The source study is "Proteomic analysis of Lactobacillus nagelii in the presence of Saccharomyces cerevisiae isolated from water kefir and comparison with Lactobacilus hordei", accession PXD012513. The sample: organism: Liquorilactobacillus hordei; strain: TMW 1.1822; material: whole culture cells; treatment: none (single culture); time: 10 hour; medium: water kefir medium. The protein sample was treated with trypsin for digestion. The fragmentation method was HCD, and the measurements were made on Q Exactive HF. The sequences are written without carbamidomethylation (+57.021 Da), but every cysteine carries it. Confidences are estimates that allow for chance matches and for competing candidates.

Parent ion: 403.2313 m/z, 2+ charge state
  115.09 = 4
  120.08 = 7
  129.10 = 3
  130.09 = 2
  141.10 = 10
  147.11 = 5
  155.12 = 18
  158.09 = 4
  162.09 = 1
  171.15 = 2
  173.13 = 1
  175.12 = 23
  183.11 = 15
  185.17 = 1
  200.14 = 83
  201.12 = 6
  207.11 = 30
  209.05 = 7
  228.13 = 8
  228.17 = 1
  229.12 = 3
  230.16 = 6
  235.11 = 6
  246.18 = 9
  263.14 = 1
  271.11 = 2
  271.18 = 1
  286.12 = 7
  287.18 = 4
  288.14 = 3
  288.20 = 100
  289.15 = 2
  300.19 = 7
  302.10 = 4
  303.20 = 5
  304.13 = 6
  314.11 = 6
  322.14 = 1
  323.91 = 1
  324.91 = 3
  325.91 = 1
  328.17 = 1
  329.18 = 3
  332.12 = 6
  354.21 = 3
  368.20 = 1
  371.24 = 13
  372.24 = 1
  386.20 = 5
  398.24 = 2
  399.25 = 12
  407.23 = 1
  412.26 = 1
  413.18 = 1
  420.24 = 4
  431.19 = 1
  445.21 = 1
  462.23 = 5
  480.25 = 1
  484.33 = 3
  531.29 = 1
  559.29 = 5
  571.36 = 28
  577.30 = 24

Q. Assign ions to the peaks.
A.
175.12 y1
371.24 y3
484.33 y4
571.36 y5
235.11 b2
322.14 b3
158.09 y1-NH3
354.21 y3-NH3
304.13 b3-H2O
207.11 a2
120.08 immonium F

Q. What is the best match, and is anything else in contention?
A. SFSIPVR
Estimated confidence: 0.90
Close rivals: none close